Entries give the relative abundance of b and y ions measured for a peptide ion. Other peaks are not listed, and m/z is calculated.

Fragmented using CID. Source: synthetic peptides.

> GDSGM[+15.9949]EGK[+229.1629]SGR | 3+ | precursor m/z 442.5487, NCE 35
173.056 : 7 b2
175.119 : 2 y1
232.140 : 9 y2
260.088 : 6 b3
317.109 : 2 b4
319.172 : 18 y3
338.719 : 4 y4++
367.230 : 43 y5++
431.751 : 55 y6++
464.145 : 4 b5
504.237 : 12 b8++
505.269 : 27 y7++
533.779 : 52 y8++
547.753 : 5 b9++
576.264 : 3 b10++
577.295 : 100 y9++
593.187 : 2 b6

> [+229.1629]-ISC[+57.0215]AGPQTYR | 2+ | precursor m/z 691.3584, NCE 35
338.182 : 5 y2
343.254 : 32 b1
430.286 : 13 b2
439.230 : 6 y3
567.289 : 1 y4
590.317 : 20 b3
661.354 : 38 b4
664.341 : 13 y5
718.376 : 51 b5
721.363 : 27 y6
792.400 : 19 y7
815.428 : 2 b6
943.487 : 27 b7
952.431 : 20 y8
1039.463 : 100 y9
1044.535 : 17 b8
1207.598 : 15 b9

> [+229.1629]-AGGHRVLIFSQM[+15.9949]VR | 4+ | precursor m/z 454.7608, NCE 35
175.119 : 7 y1
211.115 : 1 y3++
269.831 : 1 b6+++
274.187 : 18 y2
275.144 : 9 y4++
276.658 : 1 b4++
301.207 : 2 b1
307.526 : 11 b7+++
318.660 : 35 y5++
345.220 : 33 b8+++
354.709 : 1 b5++
358.229 : 1 b2
392.195 : 33 y6++
394.243 : 18 b9+++
404.243 : 3 b6++
415.250 : 2 b3
421.223 : 33 y3
422.245 : 9 y10+++
423.254 : 93 b10+++
460.785 : 49 b7++
465.940 : 23 b11+++
467.931 : 1 y11+++
505.279 : 1 y8++
517.327 : 100 b8++
547.975 : 10 b13+++
549.281 : 32 y4
552.309 : 2 b4
554.813 : 3 y9++
590.861 : 80 b9++
634.377 : 16 b10++
636.313 : 38 y5
698.407 : 7 b11++
771.924 : 2 b12++
783.382 : 7 y6

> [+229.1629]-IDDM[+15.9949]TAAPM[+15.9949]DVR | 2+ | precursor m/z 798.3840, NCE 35
274.187 : 86 y2
458.281 : 43 b2
573.308 : 86 b3
633.302 : 14 y5
963.465 : 43 b7
1023.460 : 43 y9
1138.487 : 29 y10
1322.581 : 100 b10

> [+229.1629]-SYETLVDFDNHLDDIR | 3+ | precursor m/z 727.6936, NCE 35
288.203 : 48 y2
403.230 : 5 y3
441.725 : 4 y7++
518.257 : 4 y4
572.773 : 7 y9++
609.308 : 4 b3
630.286 : 2 y10++
631.341 : 8 y5
679.820 : 2 y11++
710.356 : 7 b4
768.400 : 4 y6
775.870 : 13 b11++
823.440 : 10 b5
832.412 : 5 b12++
882.443 : 4 y7
889.925 : 6 b13++
922.508 : 6 b6
947.439 : 100 b14++
997.470 : 4 y8
1003.981 : 5 b15++
1037.535 : 13 b7
1144.538 : 1 y9
1184.604 : 1 b8
1259.565 : 4 y10
1299.631 : 6 b9
1413.674 : 2 b10

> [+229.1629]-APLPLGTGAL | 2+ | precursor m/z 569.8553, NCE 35
260.160 : 7 y3
361.208 : 7 y4
418.230 : 40 y5
511.344 : 100 b3
531.314 : 7 y6
628.366 : 93 y7
721.481 : 73 b5
778.502 : 13 b6
879.550 : 27 b7
936.572 : 13 b8

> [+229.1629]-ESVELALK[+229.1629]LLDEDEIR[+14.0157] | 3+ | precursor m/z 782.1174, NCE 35
302.219 : 17 y2
359.213 : 4 b1
431.261 : 14 y3
446.245 : 2 b2
545.313 : 3 b3
546.288 : 5 y4
664.913 : 31 b8++
674.356 : 12 b4
675.331 : 36 y5
687.396 : 5 y9++
721.455 : 31 b9++
743.938 : 5 y10++
787.440 : 5 b5
790.358 : 4 y6
835.998 : 100 y12++
858.477 : 9 b6
900.519 : 16 y13++
903.442 : 8 y7
950.054 : 4 y14++
957.545 : 43 b13++
971.561 : 5 b7
993.570 : 12 y15++
1016.526 : 8 y8
1022.067 : 90 b14++
1078.609 : 14 b15++
1328.819 : 1 b8
1373.784 : 1 y9

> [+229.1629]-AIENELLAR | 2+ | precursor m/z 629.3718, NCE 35
246.156 : 2 y2
301.207 : 30 b1
359.240 : 6 y3
414.291 : 22 b2
472.324 : 71 y4
543.334 : 41 b3
601.367 : 9 y5
657.377 : 13 b4
715.410 : 44 y6
786.419 : 100 b5
844.452 : 34 y7
899.504 : 67 b6
957.536 : 39 y8
1012.588 : 42 b7
1083.625 : 47 b8

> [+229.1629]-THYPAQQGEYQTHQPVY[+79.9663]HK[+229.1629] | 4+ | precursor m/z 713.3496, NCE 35
257.171 : 3 y2++
316.174 : 6 b3++
331.218 : 7 b1
364.700 : 9 b4++
376.276 : 13 y1
378.686 : 6 y3++
400.219 : 19 b5++
406.539 : 2 y7+++
428.220 : 3 y4++
440.222 : 26 y8+++
464.248 : 32 b6++
468.277 : 38 b2
476.746 : 38 y5++
482.908 : 2 y9+++
513.335 : 19 y2
528.277 : 44 b7++
537.262 : 9 y10+++
540.776 : 6 y6++
556.788 : 8 b8++
580.277 : 4 y11+++
590.951 : 4 b13+++
599.284 : 12 y12+++
609.305 : 13 y7++
621.309 : 32 b9++
631.340 : 92 b3
633.638 : 35 b14+++
641.970 : 15 y13+++
659.829 : 50 y8++
665.989 : 30 b15+++
684.656 : 50 y14+++
699.011 : 30 b16+++
702.841 : 11 b10++
723.858 : 1 y9++
728.393 : 2 b4
740.686 : 81 y16+++
756.364 : 16 y3
766.870 : 5 b11++
780.021 : 15 b17+++
795.041 : 40 y17+++
799.430 : 28 b5
805.390 : 41 y10++
817.394 : 6 b12++
825.708 : 10 b18+++
840.727 : 4 y18+++
855.433 : 7 y4
869.911 : 10 y11++
885.924 : 13 b13++
898.422 : 100 y12++
927.489 : 16 b6
949.953 : 30 b14++
952.485 : 41 y5
962.451 : 7 y13++
1026.480 : 3 y14++
1048.013 : 3 b16++
1055.547 : 4 b7
1061.999 : 8 y15++
1080.544 : 1 y6
1110.526 : 7 y16++
1112.569 : 2 b8
1169.528 : 2 b17++
1241.611 : 2 b9
1404.675 : 1 b10

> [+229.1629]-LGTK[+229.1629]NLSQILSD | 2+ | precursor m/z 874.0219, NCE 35
343.254 : 6 b1
400.276 : 5 b2
501.323 : 10 b3
543.358 : 20 b6++
575.304 : 2 y5
586.874 : 9 b7++
650.903 : 89 b8++
662.336 : 2 y6
674.388 : 2 y10++
707.445 : 100 b9++
763.987 : 65 b10++
775.420 : 4 y7
807.503 : 42 b11++
858.581 : 7 b4
972.624 : 4 b5
1085.708 : 5 b6
1172.740 : 5 b7
1246.720 : 2 y9
1300.799 : 5 b8
1347.768 : 5 y10
1404.790 : 5 y11
1413.883 : 1 b9

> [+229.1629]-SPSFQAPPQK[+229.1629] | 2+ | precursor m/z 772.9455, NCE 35
317.202 : 13 b1
376.276 : 8 y1
501.287 : 4 b3
504.334 : 4 y2
601.387 : 19 y3
614.848 : 9 y9++
648.355 : 10 b4
698.440 : 100 y4
776.414 : 8 b5
847.451 : 53 b6
897.536 : 4 y6
944.504 : 2 b7
1044.604 : 3 y7
1131.636 : 2 y8
1169.615 : 5 b9
1228.689 : 20 y9

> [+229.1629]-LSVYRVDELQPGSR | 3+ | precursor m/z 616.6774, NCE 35
175.119 : 1 y1
343.254 : 4 b1
416.225 : 18 y4
424.763 : 11 b5++
430.286 : 3 b2
451.222 : 1 y8++
474.297 : 3 b6++
529.355 : 6 b3
531.811 : 100 b7++
544.284 : 6 y5
578.807 : 3 y10++
596.332 : 27 b8++
652.874 : 6 b9++
657.368 : 14 y6
660.339 : 1 y11++
692.418 : 5 b4
709.873 : 4 y12++
716.904 : 42 b10++
753.389 : 13 y13++
786.410 : 40 y7
793.941 : 7 b12++
837.457 : 5 b13++
848.519 : 7 b5
901.437 : 6 y8
1000.506 : 5 y9

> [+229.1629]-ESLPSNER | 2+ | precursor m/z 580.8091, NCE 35
175.119 : 18 y1
304.162 : 3 y2
358.190 : 1 y6++
359.213 : 27 b1
401.706 : 5 y7++
418.204 : 5 y3
446.245 : 27 b2
505.237 : 4 y4
559.329 : 100 b3
602.289 : 46 y5
656.382 : 3 b4
715.373 : 15 y6
743.414 : 15 b5
802.405 : 45 y7
857.457 : 14 b6
986.499 : 70 b7